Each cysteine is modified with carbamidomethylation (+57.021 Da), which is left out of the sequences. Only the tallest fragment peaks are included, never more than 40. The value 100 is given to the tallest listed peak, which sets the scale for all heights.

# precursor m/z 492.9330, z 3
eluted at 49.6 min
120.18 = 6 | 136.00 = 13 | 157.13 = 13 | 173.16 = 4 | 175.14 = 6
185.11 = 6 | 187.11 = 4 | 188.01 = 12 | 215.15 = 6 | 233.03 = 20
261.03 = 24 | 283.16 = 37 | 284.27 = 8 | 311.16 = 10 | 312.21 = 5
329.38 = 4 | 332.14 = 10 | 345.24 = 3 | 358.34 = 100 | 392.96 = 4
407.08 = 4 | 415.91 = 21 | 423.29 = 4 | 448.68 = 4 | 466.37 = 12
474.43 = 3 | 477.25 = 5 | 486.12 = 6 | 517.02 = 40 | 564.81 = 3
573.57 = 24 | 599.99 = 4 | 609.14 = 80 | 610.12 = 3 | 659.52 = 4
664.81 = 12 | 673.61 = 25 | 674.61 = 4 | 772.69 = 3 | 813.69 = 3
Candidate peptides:
1. MEAITTN[Deamidated]GITLRR - fairly high
Monoisotopic mass: 1475.7766 Da | Cleavages seen: 8 of 12 | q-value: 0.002 | Stretches of unproven order: G8-R12
Matched peaks: 157.13 [y1-H2O], 175.14 [y1], 233.03 [a2], 261.03 [b2], 311.16 [y8³⁺], 332.14 [b3], 358.34 [y6²⁺], 415.91 [y7²⁺], 466.37 [y8²⁺], 517.02 [y9²⁺], 573.57 [y10²⁺], 609.14 [y11²⁺], 664.81 [y12-H2O²⁺ or y12-NH3²⁺], 673.61 [y12²⁺]

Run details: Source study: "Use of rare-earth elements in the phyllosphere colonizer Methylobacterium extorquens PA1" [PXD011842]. The sample originates from Methylorubrum extorquens PA1. Recorded for this sample: strain: PA1; material: bacterial cells. The digesting enzyme was trypsin. Instrument = Orbitrap Fusion; fragmentation = HCD. MS2 resolution: low (0.5 m/z tolerance).